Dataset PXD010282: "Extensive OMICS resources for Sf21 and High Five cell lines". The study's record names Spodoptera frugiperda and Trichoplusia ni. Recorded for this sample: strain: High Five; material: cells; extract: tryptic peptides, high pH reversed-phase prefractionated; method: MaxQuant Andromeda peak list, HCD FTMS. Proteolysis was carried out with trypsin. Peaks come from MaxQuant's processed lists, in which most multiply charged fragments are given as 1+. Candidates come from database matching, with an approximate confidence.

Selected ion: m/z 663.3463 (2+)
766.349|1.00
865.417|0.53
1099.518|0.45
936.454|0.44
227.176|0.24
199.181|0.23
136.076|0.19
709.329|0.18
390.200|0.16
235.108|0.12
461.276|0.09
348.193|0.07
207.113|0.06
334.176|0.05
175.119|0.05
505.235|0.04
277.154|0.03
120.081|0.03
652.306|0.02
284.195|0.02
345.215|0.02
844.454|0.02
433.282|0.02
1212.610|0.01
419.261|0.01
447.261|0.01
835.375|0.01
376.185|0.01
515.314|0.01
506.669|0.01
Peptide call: LLYAVGGFDGASR (confidence 99%)
Modified residues: none
Chemical formula: C60H92N16O18
Precursor error: +0.4 ppm
Protein match: Kelch-like protein diablo (LOC113495062, A0A7E5VMB9)
Protein positions: 471-483
Taxon: Trichoplusia ni
Measured neutral mass: 1324.678 Da
Stretches of unproven order: D9-S12
Peak assignments:
766.35	y8
865.42	y9
1099.52	y11
936.45	y10
227.18	b2
199.18	a2
136.08	imm. Y
709.33	y7
235.11	internal-YA
461.28	b4
348.19	internal-LYA
207.11	internal-YA-CO
334.18	internal-YAV
175.12	y1
505.24	y5
277.15	internal-LY
120.08	imm. F
652.31	y6
433.28	a4
1212.61	y12
447.26	internal-LYAV